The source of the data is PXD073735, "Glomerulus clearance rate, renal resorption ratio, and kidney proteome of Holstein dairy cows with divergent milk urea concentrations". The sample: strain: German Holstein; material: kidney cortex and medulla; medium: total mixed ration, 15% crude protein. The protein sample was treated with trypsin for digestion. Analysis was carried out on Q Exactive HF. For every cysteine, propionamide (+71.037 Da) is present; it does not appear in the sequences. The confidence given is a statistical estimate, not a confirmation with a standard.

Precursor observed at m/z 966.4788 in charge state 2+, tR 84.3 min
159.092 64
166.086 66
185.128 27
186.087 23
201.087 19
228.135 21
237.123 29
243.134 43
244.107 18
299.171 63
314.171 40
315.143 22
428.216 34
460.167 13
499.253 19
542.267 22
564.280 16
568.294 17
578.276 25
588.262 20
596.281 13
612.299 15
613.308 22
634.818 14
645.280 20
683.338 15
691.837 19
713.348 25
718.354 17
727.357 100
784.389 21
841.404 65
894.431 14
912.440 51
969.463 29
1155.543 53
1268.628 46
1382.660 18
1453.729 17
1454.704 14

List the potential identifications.
GATDDKGPVAGWINALEAF
Probability correct: 99%

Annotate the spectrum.
| m/z | ion |
|---|---|
| 159.092 | immonium W |
| 166.086 | y1 |
| 185.128 | int AL |
| 186.087 | int NA |
| 201.087 | int EA |
| 228.135 | int IN |
| 237.123 | y2 |
| 243.134 | int LE |
| 244.107 | int GW |
| 299.171 | int INA |
| 314.171 | int ALE |
| 315.143 | int AGW |
| 428.216 | int NALE |
| 460.167 | b5 |
| 578.276 | b12++ |
| 588.262 | b6 |
| 634.818 | b13++ |
| 645.280 | b7 |
| 691.837 | b14++ |
| 718.354 | b15-H2O++ |
| 727.357 | b15++ |
| 841.404 | b9 |
| 894.431 | b10-H2O |
| 912.440 | b10 |
| 969.463 | b11 |
| 1155.543 | b12 |
| 1268.628 | b13 |
| 1382.660 | b14 |

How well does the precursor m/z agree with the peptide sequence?
Calculated m/z: 966.4785; error: +0.3 ppm.